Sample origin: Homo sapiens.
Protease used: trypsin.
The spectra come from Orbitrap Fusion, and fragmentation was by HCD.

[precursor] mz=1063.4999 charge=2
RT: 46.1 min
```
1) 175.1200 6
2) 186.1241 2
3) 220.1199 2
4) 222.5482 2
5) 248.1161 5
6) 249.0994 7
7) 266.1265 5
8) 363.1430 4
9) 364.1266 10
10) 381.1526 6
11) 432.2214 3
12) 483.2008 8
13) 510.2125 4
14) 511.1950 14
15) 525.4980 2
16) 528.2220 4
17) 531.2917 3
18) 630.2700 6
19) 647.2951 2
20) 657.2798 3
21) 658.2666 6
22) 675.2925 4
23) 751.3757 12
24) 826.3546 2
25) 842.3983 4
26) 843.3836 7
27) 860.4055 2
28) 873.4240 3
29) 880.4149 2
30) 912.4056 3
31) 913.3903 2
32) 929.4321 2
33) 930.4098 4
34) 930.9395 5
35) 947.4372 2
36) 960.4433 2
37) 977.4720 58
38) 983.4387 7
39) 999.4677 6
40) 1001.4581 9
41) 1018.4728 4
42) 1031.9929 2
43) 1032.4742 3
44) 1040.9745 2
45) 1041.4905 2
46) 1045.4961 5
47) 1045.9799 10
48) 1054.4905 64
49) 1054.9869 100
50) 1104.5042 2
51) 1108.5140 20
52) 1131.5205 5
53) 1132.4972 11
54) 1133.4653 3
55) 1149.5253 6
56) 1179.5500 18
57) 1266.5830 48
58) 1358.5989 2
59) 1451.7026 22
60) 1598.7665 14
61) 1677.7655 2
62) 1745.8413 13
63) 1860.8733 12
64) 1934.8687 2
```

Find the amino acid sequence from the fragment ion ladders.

In neutral form, the 2+ precursor at m/z 1063.4999 has a mass of 2124.985 Da.

y series, read from the C-terminus, beginning at water plus a proton (19.018):
y1 175.1200: +156.1022 = R
y3 432.2214: +257.1014 = a gap that could be A + W, or C(+57.02) + P, or E + Q
y4 531.2917: +99.0703 = V
y6 751.3757: +220.0840 = a gap that could be G + Y
y7 880.4149: +129.0392 = E
y8 977.4720: +97.0571 = P
y9 1108.5140: +131.0420 = M
y10 1179.5500: +71.0360 = A
y11 1266.5830: +87.0330 = S
y12 1451.7026: +185.1196 = K(+57.02)
y13 1598.7665: +147.0639 = F
y14 1745.8413: +147.0748 = F
y15 1860.8733: +115.0320 = D
Subtract the last y ion from the whole peptide (MH+): 265.12 = a gap that could be H + Q

Here is the b series, read from the N-terminus and starting from a proton (1.007):
b2 266.1265: +265.1192 = a gap that could be H + Q
b3 381.1526: +115.0261 = D
b4 528.2220: +147.0694 = F
b5 675.2925: +147.0705 = F
b6 860.4055: +185.1130 = K(+57.02)
b7 947.4372: +87.0317 = S
b8 1018.4728: +71.0356 = A
b9 1149.5253: +131.0525 = M

These singly charged ions give only part of the sequence: (265.1192 Da)DFFK(cam)SAMPE(220.0840 Da)V(257.1014 Da)R.

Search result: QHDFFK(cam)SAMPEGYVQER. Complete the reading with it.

QH weighs 265.117, for the gap of 265.1192.
GY weighs 220.085, for the gap of 220.0840.
QE weighs 257.101, for the gap of 257.1014.
Its calculated mass is 2124.969 Da, and the precursor gives 2124.985.

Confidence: fairly high, 90%
Matched peaks:
m/z 175.1200: y1 +R
m/z 432.2214: y3 +QE
m/z 531.2917: y4 +V
m/z 751.3757: y6 +GY
m/z 880.4149: y7 +E
m/z 977.4720: y8 +P
m/z 1108.5140: y9 +M
m/z 1179.5500: y10 +A
m/z 1266.5830: y11 +S
m/z 1451.7026: y12 +K(cam)
m/z 1598.7665: y13 +F
m/z 1745.8413: y14 +F
m/z 873.4240: y14 2+
m/z 1860.8733: y15 +D
m/z 930.9395: y15 2+
m/z 999.4677: y16 2+ +H
m/z 266.1265: b2 +QH
m/z 381.1526: b3 +D
m/z 528.2220: b4 +F
m/z 675.2925: b5 +F
m/z 860.4055: b6 +K(cam)
m/z 947.4372: b7 +S
m/z 1018.4728: b8 +A
m/z 1149.5253: b9 +M
m/z 960.4433: y8-NH3
m/z 248.1161: b2-H2O
m/z 249.0994: b2-NH3
m/z 363.1430: b3-H2O
m/z 364.1266: b3-NH3
m/z 510.2125: b4-H2O
m/z 511.1950: b4-NH3
m/z 657.2798: b5-H2O
m/z 658.2666: b5-NH3
m/z 842.3983: b6-H2O
m/z 843.3836: b6-NH3
m/z 929.4321: b7-H2O
m/z 930.4098: b7-NH3
m/z 1001.4581: b8-NH3
m/z 1131.5205: b9-H2O
m/z 1132.4972: b9-NH3
m/z 1358.5989: b11-NH3
m/z 647.2951: a5
m/z 1054.4905: prec-H2O 2+
m/z 1054.9869: prec-NH3 2+